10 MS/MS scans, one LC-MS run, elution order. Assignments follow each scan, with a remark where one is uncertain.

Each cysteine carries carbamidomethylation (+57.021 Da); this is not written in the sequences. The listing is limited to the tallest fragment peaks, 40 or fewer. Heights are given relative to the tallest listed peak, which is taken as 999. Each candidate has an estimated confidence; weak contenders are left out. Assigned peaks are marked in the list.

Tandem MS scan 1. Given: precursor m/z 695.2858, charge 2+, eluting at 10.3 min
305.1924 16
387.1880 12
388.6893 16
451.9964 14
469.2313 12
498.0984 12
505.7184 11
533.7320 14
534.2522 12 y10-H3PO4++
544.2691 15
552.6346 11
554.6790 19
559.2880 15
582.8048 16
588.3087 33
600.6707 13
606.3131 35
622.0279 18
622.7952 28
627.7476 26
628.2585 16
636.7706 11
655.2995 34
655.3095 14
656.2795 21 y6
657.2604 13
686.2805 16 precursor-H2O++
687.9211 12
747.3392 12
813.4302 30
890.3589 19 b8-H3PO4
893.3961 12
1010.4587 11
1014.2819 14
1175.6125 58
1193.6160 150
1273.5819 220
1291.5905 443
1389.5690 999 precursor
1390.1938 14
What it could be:
1) SHRS(+79.97)SVSS(+79.97)VGAR: 25%
2) SHRSS(+79.97)VSS(+79.97)VGAR: 15%
3) SHRS(+79.97)SVS(+79.97)SVGAR: 15%
4) SHRSS(+79.97)VS(+79.97)SVGAR: 10%
5) another sequence or form: 35%
The fragments leave the site open.
Measured neutral mass: 1388.557 Da

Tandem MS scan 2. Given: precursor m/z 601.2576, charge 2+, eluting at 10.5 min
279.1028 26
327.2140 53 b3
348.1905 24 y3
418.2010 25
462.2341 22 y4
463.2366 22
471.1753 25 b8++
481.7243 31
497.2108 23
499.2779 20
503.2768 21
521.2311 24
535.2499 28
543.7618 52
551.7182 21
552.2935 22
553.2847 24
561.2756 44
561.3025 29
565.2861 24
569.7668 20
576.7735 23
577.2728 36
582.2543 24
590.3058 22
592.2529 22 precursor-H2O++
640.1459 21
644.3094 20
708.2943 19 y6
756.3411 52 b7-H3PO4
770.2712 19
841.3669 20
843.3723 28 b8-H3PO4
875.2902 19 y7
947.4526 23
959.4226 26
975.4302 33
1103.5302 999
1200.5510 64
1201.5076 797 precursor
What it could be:
1) RAVS(+79.97)MDNSNK: 90%
Share of listed intensity explained: 37%
Measured neutral mass: 1200.501 Da

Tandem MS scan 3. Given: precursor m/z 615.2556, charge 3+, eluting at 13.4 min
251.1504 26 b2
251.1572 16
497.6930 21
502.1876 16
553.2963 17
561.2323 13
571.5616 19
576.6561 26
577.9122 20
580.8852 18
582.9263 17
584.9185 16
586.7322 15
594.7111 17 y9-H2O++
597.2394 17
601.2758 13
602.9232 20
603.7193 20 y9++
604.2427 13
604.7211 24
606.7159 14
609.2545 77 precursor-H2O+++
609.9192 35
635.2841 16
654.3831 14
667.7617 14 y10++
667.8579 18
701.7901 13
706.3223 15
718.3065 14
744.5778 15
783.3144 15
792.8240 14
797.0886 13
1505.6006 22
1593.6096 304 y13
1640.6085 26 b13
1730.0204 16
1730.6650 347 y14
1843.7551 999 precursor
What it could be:
1) IHSGDKPY(+79.97)ECNVCGK: 90%
Share of listed intensity explained: 77%
Measured neutral mass: 1842.745 Da

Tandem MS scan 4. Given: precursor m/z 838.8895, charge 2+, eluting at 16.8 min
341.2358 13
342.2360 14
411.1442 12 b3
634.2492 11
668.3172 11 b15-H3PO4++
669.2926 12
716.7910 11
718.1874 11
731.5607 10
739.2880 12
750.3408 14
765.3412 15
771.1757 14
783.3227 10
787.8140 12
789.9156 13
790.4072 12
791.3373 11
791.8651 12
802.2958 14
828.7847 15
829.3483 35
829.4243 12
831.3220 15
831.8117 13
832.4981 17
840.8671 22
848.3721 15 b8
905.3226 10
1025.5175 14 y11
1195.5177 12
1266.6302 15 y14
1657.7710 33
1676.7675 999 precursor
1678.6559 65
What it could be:
1) S(+79.97)RSPGSPVGEGTGSPPK: 45%
2) SRS(+79.97)PGSPVGEGTGSPPK: 40%
3) another sequence or form: 15%
The fragments leave the site open.
Measured neutral mass: 1675.764 Da

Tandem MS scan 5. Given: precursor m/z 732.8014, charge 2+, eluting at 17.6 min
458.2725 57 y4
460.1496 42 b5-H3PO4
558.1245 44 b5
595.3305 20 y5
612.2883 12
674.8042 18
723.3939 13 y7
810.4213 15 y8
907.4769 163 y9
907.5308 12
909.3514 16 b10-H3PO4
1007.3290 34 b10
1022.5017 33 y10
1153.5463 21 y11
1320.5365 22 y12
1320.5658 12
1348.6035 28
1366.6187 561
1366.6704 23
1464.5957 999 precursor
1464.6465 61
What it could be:
1) SGS(+79.97)MDPSGAHPSVR: 60%
2) S(+79.97)GSMDPSGAHPSVR: 40%
The fragments leave the site open.
Measured neutral mass: 1463.588 Da

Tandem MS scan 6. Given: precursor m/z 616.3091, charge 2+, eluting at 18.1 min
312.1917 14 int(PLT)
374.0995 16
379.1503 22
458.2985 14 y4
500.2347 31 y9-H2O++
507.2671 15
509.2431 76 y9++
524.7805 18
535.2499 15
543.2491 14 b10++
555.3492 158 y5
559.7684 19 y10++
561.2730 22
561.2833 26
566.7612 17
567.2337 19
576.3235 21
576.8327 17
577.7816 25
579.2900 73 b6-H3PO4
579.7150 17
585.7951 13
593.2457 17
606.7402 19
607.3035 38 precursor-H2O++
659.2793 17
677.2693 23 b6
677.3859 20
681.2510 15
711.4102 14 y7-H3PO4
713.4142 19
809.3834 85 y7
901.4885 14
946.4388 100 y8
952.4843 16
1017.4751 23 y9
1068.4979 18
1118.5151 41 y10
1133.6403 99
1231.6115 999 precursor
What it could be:
1) ITAHSS(+79.97)PPLTK: 70%
2) ITAHS(+79.97)SPPLTK: 30%
The fragments leave the site open.
Measured neutral mass: 1230.604 Da

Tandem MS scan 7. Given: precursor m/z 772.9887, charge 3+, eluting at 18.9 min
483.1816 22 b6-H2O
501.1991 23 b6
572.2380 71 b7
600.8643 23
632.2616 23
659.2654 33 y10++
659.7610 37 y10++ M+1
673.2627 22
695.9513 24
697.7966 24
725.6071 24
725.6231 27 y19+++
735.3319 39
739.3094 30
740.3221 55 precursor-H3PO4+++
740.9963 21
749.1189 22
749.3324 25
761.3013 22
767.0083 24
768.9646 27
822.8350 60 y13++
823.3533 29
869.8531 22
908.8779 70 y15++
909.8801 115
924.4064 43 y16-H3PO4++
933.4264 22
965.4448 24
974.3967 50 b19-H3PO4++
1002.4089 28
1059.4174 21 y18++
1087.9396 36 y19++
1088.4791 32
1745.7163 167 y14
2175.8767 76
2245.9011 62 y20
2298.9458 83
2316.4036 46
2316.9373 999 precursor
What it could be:
1) AAGDGEATTPEERES(+79.97)PTVS(+79.97)PR: 70%
2) AAGDGEATTPEERESPT(+79.97)VS(+79.97)PR: 5%
3) AAGDGEATTPEERES(+79.97)PT(+79.97)VSPR: 5%
4) another sequence or form: 20%
The fragments leave the site open.
Measured neutral mass: 2315.944 Da

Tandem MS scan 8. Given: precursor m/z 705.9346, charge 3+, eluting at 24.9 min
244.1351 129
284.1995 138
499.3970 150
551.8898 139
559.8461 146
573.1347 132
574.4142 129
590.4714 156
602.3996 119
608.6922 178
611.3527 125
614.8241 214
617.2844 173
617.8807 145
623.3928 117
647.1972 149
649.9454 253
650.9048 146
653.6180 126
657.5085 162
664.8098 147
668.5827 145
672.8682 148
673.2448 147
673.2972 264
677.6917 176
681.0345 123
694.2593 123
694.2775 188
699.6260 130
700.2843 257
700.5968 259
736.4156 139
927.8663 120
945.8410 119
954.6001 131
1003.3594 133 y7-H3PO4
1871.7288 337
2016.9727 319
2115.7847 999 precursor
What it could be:
1) LDSYVNADHDLY(+79.97)CNT(+79.97)R: 55%
2) another sequence or form: 45%
Measured neutral mass: 2114.782 Da

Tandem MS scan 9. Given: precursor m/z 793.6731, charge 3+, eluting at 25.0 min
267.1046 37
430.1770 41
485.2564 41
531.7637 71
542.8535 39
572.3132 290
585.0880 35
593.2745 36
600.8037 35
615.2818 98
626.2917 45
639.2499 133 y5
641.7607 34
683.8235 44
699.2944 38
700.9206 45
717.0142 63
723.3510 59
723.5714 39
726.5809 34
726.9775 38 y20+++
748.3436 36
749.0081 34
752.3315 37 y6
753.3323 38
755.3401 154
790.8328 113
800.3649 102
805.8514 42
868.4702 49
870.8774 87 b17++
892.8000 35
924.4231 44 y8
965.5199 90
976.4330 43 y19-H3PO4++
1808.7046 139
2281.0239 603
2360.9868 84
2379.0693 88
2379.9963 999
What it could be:
1) AEEGGRQSGESLS(+79.97)STALGT(+79.97)PER: 15%
2) AEEGGRQSGES(+79.97)LSSTALGT(+79.97)PER: 15%
3) AEEGGRQSGESLSS(+79.97)TALGT(+79.97)PER: 15%
4) AEEGGRQS(+79.97)GESLSSTALGT(+79.97)PER: 10%
5) another sequence or form: 45%
The fragments leave the site open.
Measured neutral mass: 2377.997 Da

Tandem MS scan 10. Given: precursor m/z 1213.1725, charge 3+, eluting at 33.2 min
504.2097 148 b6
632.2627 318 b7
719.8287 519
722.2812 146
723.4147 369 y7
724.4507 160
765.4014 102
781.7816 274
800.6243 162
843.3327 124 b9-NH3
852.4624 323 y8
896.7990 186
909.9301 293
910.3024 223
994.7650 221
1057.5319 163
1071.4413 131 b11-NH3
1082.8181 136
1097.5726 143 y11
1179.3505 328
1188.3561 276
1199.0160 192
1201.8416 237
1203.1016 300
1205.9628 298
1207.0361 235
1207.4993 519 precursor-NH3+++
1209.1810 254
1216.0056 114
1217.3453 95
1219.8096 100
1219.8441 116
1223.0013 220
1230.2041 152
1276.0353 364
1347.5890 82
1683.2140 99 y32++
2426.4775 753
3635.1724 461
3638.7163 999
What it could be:
1) QGSGSSQPMEVQEGY(+79.97)GFGSGDDPYSSAEPHVSGVK: 30%
2) QGSGSSQPMEVQEGYGFGS(+79.97)GDDPYSSAEPHVSGVK: 15%
3) QGSGSSQPMEVQEGYGFGSGDDPY(+79.97)SSAEPHVSGVK: 10%
4) another sequence or form: 45%
The fragments leave the site open.
Measured neutral mass: 3636.496 Da

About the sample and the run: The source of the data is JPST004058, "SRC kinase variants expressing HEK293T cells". The biological source of the sample is Homo sapiens. Sample conditions: strain: HEK293T; material: cell lysate; extract: TiO2 phosphopeptide enrichment. Protease: trypsin.